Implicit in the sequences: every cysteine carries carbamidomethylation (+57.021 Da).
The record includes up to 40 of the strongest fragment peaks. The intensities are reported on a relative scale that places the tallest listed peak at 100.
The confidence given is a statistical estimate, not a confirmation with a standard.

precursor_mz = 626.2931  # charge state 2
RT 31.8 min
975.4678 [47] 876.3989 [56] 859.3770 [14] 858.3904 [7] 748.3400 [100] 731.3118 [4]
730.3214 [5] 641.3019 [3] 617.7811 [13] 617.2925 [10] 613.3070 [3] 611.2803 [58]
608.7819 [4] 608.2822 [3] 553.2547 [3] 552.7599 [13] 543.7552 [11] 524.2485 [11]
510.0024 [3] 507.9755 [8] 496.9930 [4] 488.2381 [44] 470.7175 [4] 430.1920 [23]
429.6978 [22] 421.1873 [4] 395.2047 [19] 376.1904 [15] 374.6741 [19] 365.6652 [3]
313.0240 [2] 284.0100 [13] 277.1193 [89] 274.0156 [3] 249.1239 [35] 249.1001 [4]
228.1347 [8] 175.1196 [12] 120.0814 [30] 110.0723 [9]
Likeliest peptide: FEVQHSEGYR, probability 99%
Modifications: none
Formula: C55H78N16O18
Precursor mass error: +2.9 ppm
Intensity explained: 92%
Bonds covered: 8 of 9
From protein: Nuclear distribution protein nudE homolog 1 (NDE1, Q9NXR1)
Location: 82-91
Organism: Homo sapiens
Neutral mass: 1250.572 Da
Explained peaks: {"imm(H)": 110.07, "imm(F)": 120.08, "y1+": 175.12, "int. VQ": 228.13, "a2+": 249.12, "b2+": 277.12, "y6-H2O++": 365.67, "y6++": 374.67, "b3+": 376.19, "y3+": 395.20, "y7-H2O++": 429.70, "y7-NH3++": 430.19, "y8++": 488.24, "y4+": 524.25, "y9-H2O++": 543.76, "y9++": 552.76, "y5+": 611.28, "a5+": 613.31, "p-H2O++": 617.29, "p-NH3++": 617.78, "b5+": 641.30, "y6-NH3+": 731.31, "y6+": 748.34, "y7-H2O+": 858.39, "y7-NH3+": 859.38, "y7+": 876.40, "y8+": 975.47}

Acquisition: The sample was sourced from Homo sapiens. Enzymatic digestion was performed using trypsin. Acquired with HCD fragmentation.